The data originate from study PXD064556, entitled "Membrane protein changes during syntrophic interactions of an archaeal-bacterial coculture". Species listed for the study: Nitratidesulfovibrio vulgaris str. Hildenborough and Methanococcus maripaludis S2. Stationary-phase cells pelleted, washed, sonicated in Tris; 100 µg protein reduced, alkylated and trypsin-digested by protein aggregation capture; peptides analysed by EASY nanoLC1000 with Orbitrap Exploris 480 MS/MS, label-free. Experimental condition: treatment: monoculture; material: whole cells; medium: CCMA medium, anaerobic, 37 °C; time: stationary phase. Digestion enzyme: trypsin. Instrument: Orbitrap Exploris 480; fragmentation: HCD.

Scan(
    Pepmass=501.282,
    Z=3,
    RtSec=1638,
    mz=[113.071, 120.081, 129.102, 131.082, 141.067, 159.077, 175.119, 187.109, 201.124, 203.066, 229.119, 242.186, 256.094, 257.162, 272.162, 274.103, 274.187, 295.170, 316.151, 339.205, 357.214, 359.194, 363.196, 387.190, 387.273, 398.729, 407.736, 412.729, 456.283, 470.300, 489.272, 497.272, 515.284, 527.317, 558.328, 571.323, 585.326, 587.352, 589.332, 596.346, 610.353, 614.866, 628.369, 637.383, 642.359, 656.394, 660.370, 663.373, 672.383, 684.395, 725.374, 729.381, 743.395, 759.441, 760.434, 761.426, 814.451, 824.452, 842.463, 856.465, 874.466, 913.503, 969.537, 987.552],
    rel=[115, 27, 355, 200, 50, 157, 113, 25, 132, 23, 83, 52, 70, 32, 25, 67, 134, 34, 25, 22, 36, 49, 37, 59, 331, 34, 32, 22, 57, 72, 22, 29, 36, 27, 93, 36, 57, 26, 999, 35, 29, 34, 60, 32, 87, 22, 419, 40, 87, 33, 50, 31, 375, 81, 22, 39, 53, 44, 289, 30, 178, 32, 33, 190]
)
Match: GTDLKIDVASDIVR - confident
Modified residues: none; Formula: C64H112N18O23; Calculated mass: 1500.8148 Da; Bonds covered: 11 of 13; Species: Methanococcus maripaludis
Fragment matches:
175.119 → y1
274.187 → y2
387.273 → y3
589.332 → y5
295.170 → y5 2+
660.370 → y6
759.441 → y7
874.466 → y8
987.552 → y9
558.328 → y10 2+
614.866 → y11 2+
672.383 → y12 2+
159.077 → b2
274.103 → b3
387.190 → b4
515.284 → b5
628.369 → b6
743.395 → b7
842.463 → b8
913.503 → b9
257.162 → y2-NH3
571.323 → y5-H2O
642.359 → y6-H2O
969.537 → y9-H2O
663.373 → y12-H2O 2+
141.067 → b2-H2O
256.094 → b3-H2O
497.272 → b5-H2O
610.353 → b6-H2O
363.196 → b7-H2O 2+
824.452 → b8-H2O
412.729 → b8-H2O 2+
131.082 → a2
359.194 → a4
201.124 → DL-CO internal
203.066 → SD internal
229.119 → DL internal
242.186 → LK internal
316.151 → SDI internal
357.214 → DLK internal
456.283 → KIDV internal
470.300 → DLKI internal